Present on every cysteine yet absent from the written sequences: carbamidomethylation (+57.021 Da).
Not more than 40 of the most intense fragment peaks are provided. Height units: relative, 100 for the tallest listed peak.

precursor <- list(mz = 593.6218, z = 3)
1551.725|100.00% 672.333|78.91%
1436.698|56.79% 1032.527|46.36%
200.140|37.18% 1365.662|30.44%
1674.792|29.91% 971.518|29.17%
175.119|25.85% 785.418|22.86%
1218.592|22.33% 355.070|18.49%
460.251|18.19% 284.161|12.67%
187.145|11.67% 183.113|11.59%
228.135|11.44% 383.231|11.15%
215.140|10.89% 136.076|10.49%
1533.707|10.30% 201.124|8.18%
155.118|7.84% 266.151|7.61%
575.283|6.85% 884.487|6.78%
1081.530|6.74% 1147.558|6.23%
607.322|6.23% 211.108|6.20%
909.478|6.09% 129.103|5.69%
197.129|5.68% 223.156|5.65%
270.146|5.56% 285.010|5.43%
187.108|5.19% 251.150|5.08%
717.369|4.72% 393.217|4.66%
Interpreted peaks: y1 (175.119), y8 (1032.527), y9 (1147.558), y10 (1218.592), y11 (1365.662), y12 (1436.698), y13 (1551.725), b2 (228.135), y13-H2O (1533.707), b2-NH3 (211.108), a2 (200.140)
Interpretation: NLDAFADCGREELIR
Probability correct: 0.99
Competing matches: none close
Formula: C74H119N23O26S | Theoretical neutral mass: 1777.8417 Da | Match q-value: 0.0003 | Protein match: Proteasome subunit alpha type (SMACR_06621, A0A8S8ZIE7) | Organism: Sordaria macrospora | Precursor neutral mass: 1777.844 Da | Stretches of unproven order: N1-L2, C8-I14

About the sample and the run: The sample material stems from Sordaria macrospora. Digestion protease: trypsin. Spectrometer: Q Exactive HF. The software merged each recognised isotope cluster into one peak at charge 1.